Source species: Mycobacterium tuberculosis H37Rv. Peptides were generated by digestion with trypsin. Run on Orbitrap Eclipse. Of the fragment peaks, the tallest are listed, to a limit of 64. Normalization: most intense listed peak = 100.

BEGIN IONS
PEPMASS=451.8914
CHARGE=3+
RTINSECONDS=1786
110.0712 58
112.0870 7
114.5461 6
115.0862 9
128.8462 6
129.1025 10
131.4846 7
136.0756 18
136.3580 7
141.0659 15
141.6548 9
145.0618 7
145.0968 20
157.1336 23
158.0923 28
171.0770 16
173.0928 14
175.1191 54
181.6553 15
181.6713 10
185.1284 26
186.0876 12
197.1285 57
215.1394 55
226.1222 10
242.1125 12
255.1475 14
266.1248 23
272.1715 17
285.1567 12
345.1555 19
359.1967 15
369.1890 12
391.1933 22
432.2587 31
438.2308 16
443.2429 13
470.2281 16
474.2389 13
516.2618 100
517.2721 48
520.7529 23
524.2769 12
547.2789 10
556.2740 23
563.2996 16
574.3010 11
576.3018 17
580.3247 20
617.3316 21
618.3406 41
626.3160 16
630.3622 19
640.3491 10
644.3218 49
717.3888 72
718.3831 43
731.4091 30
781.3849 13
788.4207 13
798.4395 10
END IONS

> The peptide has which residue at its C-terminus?
R, arginine.

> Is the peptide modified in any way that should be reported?
Yes, this peptide carries oxidation on M10.

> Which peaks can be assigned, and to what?
- 175.12: y1 +R
- 272.17: y2 +P
- 516.26: y4 +PM[Oxidation]
- 644.32: y5 +Q
- 781.38: y6 +H
- 391.19: y6²⁺
- 470.23: y8²⁺ +SA
- 520.75: y9²⁺ +T
- 556.27: y10²⁺ +A
- 158.09: y1-NH3
- 255.15: y2-NH3
- 580.32: y5-CH4SO
- 359.20: y6-CH4SO²⁺
- 788.42: y7-CH4SO
- 438.23: y8-CH4SO²⁺
- 215.14: a2
- 110.07: immonium H
- 112.09: immonium R-NH3

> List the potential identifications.
  ELATSAHQPM[Oxidation]PR (0.99)

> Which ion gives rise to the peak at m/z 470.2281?
m/z 470.2281, ion y8²⁺, the last 8 residues (SAHQPMPR), charge 2+.

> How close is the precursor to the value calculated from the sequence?
The m/z should be 451.8908 in theory, so the error is +1.2 ppm.

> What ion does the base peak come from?
The ion y4 gives the peak at m/z 516.2618; it corresponds to the last 4 residues (PMPR), charge 1+.

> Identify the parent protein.
Protease HtpX homolog (htpX, P9WHS5), residues 80 to 91.